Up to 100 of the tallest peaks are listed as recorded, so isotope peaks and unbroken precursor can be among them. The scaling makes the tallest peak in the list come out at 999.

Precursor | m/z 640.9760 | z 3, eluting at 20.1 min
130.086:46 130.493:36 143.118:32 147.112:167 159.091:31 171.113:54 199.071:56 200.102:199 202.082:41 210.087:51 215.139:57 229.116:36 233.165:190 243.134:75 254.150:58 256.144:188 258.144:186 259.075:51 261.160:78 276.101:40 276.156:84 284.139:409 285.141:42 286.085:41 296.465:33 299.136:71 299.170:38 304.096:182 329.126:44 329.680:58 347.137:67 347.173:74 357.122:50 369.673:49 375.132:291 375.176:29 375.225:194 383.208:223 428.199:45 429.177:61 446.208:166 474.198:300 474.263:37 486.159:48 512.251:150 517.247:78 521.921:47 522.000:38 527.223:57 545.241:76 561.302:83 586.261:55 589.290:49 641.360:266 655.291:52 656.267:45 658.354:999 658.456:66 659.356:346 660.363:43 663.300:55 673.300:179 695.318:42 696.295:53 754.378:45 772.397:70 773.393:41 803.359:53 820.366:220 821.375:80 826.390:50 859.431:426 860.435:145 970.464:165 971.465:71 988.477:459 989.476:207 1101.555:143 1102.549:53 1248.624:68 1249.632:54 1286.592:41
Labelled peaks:
147.112 → y1 +K
276.156 → y2 +E
375.225 → y3 +V
561.302 → y4 +W
658.354 → y5 +P
329.680 → y5^2
772.397 → y6 +N
859.431 → y7 +S
988.477 → y8 +E
1101.555 → y9 +L
1248.624 → y10 +F
304.096 → b3 +N[+0.9840]GM
375.132 → b4 +A
474.198 → b5 +V
545.241 → b6 +A
673.300 → b7 +Q
820.366 → b8 +F
130.086 → y1-NH3
258.144 → y2-H2O
754.378 → y6-H2O
970.464 → y8-H2O
286.085 → b3-H2O
357.122 → b4-H2O
527.223 → b6-H2O
655.291 → b7-H2O
656.267 → b7-NH3
276.101 → a3
347.137 → a4
446.208 → a5
517.247 → a6
143.118 → int AV-CO
171.113 → int AV
200.102 → int AQ
202.082 → int SN
215.139 → int LE-CO
229.116 → int VE
233.165 → int FL-CO
243.134 → int LE
256.144 → int PW-CO
261.160 → int FL
284.139 → int PW
299.136 → int SNP
299.170 → int VAQ
347.173 → int AQF
383.208 → int PWV
512.251 → int PWVE
159.091 → imm W
285.141 → int PW isotope
659.356 → y5 isotope
660.363 → y5 2nd isotope
821.375 → b8 isotope
860.435 → y7 isotope
971.465 → y8-H2O isotope
989.476 → y8 isotope
1102.549 → y9 isotope
1249.632 → y10 isotope
Peptide matches: {"N[+0.9840]GMAVAQFLESNPWVEK": "98%"}
Chemical formula: C86H129N21O27S | Precursor mass error: -1.3 ppm | Share of listed intensity explained: 85% | From protein: Cystathionine gamma-lyase (CTH, P32929) | Residues: 272-288 | Taxon: Homo sapiens | Measured neutral mass: 1919.906 Da | Order taken from the database: N1-M3

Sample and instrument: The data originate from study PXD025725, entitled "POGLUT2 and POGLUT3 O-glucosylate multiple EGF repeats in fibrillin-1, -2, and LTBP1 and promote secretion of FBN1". This one is from Homo sapiens. Sample conditions: strain: HEK293T; material: recombinant protein purified from conditioned medium; genotype: wild type; protein: FBN1 N-terminal fragment. Digestion enzyme: trypsin. Setup: Q Exactive, HCD.